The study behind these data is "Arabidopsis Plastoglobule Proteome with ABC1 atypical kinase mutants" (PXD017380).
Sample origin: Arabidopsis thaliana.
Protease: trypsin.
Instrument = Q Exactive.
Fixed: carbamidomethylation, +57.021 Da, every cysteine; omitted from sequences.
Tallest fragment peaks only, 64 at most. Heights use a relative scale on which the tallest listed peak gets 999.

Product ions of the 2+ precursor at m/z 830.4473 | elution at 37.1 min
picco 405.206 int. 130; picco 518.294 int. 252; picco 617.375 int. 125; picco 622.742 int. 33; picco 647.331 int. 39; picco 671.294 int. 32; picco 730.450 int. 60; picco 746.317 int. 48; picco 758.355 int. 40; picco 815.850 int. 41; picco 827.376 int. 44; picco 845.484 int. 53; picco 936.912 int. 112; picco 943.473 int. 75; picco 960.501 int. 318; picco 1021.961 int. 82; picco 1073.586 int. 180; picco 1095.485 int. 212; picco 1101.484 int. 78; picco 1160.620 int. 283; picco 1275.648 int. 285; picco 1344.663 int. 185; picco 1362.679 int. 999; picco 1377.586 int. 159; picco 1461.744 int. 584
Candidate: VVVSDSLDDIVLNSGK
Estimated confidence: very high
Formula: C71H122N18O27
Error: +4.4 ppm
Share of listed intensity explained: 77%
Bonds covered: 10 of 15
Measured neutral mass: 1658.880 Da
Residues whose order the peaks leave open: I10-V11, N13-K16
Peak identities: y4 (405.206) | y5 (518.294) | y7 (730.450) | y8 (845.484) | y9 (960.501) | y10 (1073.586) | y11 (1160.620) | y12 (1275.648) | y13 (1362.679) | y14 (1461.744) | y9-NH3 (943.473) | y13-H2O (1344.663)